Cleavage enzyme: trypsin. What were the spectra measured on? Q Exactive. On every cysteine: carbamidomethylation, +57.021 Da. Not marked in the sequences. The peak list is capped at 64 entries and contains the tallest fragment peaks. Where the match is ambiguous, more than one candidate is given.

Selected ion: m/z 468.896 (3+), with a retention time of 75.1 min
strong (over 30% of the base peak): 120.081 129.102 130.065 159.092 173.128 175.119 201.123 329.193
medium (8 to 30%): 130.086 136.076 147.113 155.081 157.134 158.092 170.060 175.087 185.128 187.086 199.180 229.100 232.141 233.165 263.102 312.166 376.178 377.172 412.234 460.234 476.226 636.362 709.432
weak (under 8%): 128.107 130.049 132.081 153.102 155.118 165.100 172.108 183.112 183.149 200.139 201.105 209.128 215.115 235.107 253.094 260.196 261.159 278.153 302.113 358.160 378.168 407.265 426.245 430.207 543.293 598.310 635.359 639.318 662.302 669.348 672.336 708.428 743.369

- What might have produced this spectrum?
  #1 KWDLEAWM[Oxidation]PGR (near certain)

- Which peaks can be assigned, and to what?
  329.193: y3 | 159.092: imm W | 175.119: y1 | 312.166: y3-NH3 | 476.226: y4 | 232.141: y2 | 158.092: b2^2 | 430.207: b3 | 165.100: y3^2 | 598.310: y5-CH4SO | 543.293: b4 | 215.115: y2-NH3 | 669.348: y6-CH4SO | 743.369: b6 | 358.160: internal DLE | 662.302: y5 | 672.336: b5

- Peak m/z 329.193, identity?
  For m/z 329.193, the assignment is y3: the last 3 residues (PGR), charge 1+.

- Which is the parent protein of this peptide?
  Serine--tRNA ligase (serS, Q73KB2), residues 332 to 342.